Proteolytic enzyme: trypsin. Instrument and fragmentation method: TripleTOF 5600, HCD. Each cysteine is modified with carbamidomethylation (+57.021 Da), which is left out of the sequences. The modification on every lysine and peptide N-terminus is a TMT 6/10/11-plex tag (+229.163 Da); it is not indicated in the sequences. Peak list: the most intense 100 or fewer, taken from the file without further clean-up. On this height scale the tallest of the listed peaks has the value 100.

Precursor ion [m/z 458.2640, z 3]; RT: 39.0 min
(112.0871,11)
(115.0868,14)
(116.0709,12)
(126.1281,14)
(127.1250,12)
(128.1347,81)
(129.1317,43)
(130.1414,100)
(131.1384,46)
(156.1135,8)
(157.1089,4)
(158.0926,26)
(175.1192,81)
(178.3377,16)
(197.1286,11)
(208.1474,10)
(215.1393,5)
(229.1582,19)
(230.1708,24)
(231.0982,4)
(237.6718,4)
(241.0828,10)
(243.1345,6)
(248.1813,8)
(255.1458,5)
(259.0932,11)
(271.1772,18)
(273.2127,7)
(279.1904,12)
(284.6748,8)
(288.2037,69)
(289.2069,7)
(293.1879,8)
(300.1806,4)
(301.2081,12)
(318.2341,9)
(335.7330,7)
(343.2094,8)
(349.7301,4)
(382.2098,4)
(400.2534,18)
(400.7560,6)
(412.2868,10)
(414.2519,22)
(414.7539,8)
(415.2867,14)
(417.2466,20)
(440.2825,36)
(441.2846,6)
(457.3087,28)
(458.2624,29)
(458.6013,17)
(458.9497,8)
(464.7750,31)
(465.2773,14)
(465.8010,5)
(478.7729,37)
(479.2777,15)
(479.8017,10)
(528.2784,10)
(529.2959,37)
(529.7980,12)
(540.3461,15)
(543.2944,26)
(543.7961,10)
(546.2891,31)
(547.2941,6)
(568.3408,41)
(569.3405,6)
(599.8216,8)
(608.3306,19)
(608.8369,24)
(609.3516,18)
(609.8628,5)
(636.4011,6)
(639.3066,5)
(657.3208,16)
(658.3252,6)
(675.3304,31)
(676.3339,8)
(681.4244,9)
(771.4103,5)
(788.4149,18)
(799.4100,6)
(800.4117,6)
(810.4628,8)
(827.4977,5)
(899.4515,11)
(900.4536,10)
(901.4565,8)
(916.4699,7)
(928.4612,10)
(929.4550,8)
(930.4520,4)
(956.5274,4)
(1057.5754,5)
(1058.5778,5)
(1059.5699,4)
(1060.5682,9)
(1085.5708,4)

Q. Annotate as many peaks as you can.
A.
m/z 112.0871: immonium R-NH3
m/z 126.1281: reporter
m/z 127.1250: reporter
m/z 128.1347: reporter
m/z 129.1317: reporter
m/z 130.1414: reporter
m/z 131.1384: reporter
m/z 157.1089: y1-H2O+
m/z 158.0926: y1-NH3+
m/z 175.1192: y1+
m/z 215.1393: int(LE-CO)
m/z 229.1582: b2++
m/z 230.1708: whole tag
m/z 231.0982: int(EE-CO)
m/z 241.0828: int(EE-H2O)
m/z 243.1345: int(LE)
m/z 259.0932: int(EE)
m/z 271.1772: y2-NH3+
m/z 273.2127: a1+
m/z 284.6748: b3-NH3++
m/z 288.2037: y2+
m/z 289.2069: y2+ M+1
m/z 293.1879: b3++
m/z 301.2081: b1+
m/z 349.7301: b4++
m/z 414.2519: b5++
m/z 414.7539: b5++ M+1
m/z 417.2466: y3+
m/z 440.2825: b2-NH3+
m/z 441.2846: b2-NH3+ M+1
m/z 458.2624: precursor+++
m/z 458.6013: precursor+++ M+1
m/z 478.7729: b6++
m/z 479.2777: b6++ M+1
m/z 528.2784: y4-H2O+
m/z 543.2944: b7++
m/z 543.7961: b7++ M+1
m/z 546.2891: y4+
m/z 547.2941: y4+ M+1
m/z 568.3408: b3-NH3+
m/z 569.3405: b3-NH3+ M+1
m/z 657.3208: y5-H2O+
m/z 658.3252: y5-H2O+ M+1
m/z 675.3304: y5+
m/z 676.3339: y5+ M+1
m/z 681.4244: b4-NH3+
m/z 788.4149: y6+
m/z 810.4628: b5-NH3+
m/z 827.4977: b5+
m/z 899.4515: y7-NH3+
m/z 900.4536: y7-NH3+ M+1
m/z 901.4565: y7-NH3+ M+2
m/z 916.4699: y7+

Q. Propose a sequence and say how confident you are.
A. ARQLEEELR
Probability correct: 0.99
Alternative assignments: none in contention

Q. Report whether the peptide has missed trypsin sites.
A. The chain stayed uncut after R2, which makes 1.